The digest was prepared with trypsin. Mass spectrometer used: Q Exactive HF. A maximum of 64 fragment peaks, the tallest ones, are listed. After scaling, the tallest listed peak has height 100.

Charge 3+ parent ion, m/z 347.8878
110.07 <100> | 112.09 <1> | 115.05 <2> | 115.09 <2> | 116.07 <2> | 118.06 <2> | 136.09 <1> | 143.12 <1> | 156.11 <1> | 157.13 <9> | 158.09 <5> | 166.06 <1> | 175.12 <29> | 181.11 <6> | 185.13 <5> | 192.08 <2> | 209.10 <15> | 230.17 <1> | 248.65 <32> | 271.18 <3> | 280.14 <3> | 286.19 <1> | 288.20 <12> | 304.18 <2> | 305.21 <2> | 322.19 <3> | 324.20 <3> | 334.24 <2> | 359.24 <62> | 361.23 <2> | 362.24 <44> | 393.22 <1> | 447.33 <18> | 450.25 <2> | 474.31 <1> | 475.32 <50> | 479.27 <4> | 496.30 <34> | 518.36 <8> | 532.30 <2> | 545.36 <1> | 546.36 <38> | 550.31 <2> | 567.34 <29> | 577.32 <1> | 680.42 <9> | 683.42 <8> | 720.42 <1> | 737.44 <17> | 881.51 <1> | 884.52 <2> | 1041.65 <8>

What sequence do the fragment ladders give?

Precursor neutral mass is 1040.642 Da (m/z 347.8878, charge state 3+).

From a start of water plus a proton (19.018), the y ions read from the C-terminal end:
y1 175.12: +156.10 = R
y2 288.20: +113.08 = L/I
y3 359.24: +71.04 = A
y4 496.30: +137.06 = H
y5 567.34: +71.04 = A
y6 680.42: +113.08 = L/I
Intact peptide (MH+) less the final y ion: 361.23 = G with the terminal +304.21

b series | from N-terminus | start H+ (1.007):
b1 362.24: +361.23 = G with the terminal +304.21
b2 475.32: +113.08 = L/I
b3 546.36: +71.04 = A
b4 683.42: +137.06 = H
What remains between the final b ion and the whole peptide (MH+, less water)? 340.22 = unidentified residues

We match the spectrum to (tmtpro)-GLAHAIR, calculated mass 1040.642 Da. The ladders do not distinguish L from I.

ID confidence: high, 99%
Ion assignments: 110.07 -> immonium H; 359.24 -> y(3); 475.32 -> b(2); 362.24 -> b(1); 546.36 -> b(3); 496.30 -> y(4); 248.65 -> y(4)^2+; 175.12 -> y(1); 567.34 -> y(5); 447.33 -> a(2); 209.10 -> int. AH; 288.20 -> y(2); 157.13 -> int. LA-CO; 680.42 -> y(6); 1041.65 -> precursor; 518.36 -> a(3); 683.42 -> b(4); 181.11 -> int. AH-CO; 158.09 -> y(1)-NH3; 185.13 -> int. LA; 479.27 -> y(4)-NH3; 271.18 -> y(2)-NH3; 280.14 -> int. AHA; 322.19 -> int. LAH; 305.21 -> intact tag; 334.24 -> a(1); 550.31 -> y(5)-NH3; 393.22 -> int. LAHA; 112.09 -> immonium R-NH3